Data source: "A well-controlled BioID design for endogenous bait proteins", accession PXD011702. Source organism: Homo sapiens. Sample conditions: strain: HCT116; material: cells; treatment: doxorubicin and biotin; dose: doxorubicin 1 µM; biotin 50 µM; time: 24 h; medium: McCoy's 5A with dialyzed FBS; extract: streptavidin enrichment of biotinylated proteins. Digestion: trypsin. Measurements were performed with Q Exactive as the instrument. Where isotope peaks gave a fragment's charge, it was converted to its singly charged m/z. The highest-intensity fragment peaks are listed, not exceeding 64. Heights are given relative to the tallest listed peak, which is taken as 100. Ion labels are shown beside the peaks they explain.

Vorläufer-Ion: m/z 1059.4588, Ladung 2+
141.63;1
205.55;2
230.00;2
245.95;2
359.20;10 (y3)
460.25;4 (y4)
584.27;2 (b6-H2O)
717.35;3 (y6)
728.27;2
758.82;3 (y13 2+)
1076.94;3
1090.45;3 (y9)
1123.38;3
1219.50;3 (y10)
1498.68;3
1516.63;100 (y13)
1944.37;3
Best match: LSEGSQPAEEEEDQETPSR
Probability: 90%
Modified residues: none
Theoretical neutral mass: 2116.9033 Da
Precursor mass error: -0.1 ppm
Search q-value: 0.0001
Protein: Apoptotic chromatin condensation inducer in the nucleus (ACIN1, Q9UKV3)
Protein's organism: Homo sapiens
Neutral mass: 2116.903 Da
Residues the ladder does not order: L1-Q6, P7-E9, E11-D13, Q14-E15, P17-R19